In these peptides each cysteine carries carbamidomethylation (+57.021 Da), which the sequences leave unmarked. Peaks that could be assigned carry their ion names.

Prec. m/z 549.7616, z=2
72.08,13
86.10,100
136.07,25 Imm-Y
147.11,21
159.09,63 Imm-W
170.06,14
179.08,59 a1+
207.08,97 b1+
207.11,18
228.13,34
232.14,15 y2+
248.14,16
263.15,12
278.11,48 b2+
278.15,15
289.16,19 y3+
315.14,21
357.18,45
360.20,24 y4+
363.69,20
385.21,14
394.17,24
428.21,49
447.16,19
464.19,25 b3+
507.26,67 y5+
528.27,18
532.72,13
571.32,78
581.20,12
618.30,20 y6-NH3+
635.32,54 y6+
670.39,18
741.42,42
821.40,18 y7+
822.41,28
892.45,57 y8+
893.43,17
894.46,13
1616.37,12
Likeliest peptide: [Carbamyl]-YAWQFAGGR (90%)
PTMs: carbamylation on the N-terminus
Chemical formula: C51H67N15O13
Theoretical neutral mass: 1097.5043 Da
Mass error: +4.0 ppm
Bonds covered: 7 of 8
Measured neutral mass: 1097.509 Da
Stretches of unproven order: G8-R9

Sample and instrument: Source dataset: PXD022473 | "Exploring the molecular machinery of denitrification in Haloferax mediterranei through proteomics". The sample was obtained from Haloferax mediterranei ATCC 33500. Sample details: strain: R-4 (ATCC 33500); material: membrane fraction (detergent micelles); genotype: wild type; treatment: anaerobic with 50 mM nitrate (denitrifying); time: 6 days anaerobic incubation; medium: 20% salt water with 0.5% yeast extract; extract: Triton X-100 solubilised membrane proteins; method: reversed-phase peptide LC, positive ESI QTOF, Auto MS/MS. Protease used: trypsin. Fragmentation = CID.